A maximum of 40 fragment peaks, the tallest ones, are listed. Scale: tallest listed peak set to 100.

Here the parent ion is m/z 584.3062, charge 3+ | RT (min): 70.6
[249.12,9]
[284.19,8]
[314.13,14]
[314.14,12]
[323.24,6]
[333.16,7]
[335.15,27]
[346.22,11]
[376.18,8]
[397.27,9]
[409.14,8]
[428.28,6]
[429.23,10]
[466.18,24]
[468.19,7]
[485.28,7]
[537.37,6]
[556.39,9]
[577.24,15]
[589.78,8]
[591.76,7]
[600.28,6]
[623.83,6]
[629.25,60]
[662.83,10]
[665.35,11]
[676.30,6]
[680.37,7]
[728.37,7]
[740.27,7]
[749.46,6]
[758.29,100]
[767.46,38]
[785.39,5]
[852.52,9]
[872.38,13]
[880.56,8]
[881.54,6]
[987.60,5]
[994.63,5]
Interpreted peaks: 335.15 [y2], 629.25 [y4], 758.29 [y5], 767.46 [b7], 880.56 [b8], 537.37 [b5-H2O], 749.46 [b7-H2O]
Putative peptide: KIVLTPDLLEYMC(cam)R (0.90)
Monoisotopic mass: 1749.9157 Da | Share of listed intensity explained: 46% | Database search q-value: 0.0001 | Observed mass: 1749.897 Da | Order taken from the database: K1-D7, Y11-M12, C13-R14

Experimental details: enzyme=trypsin.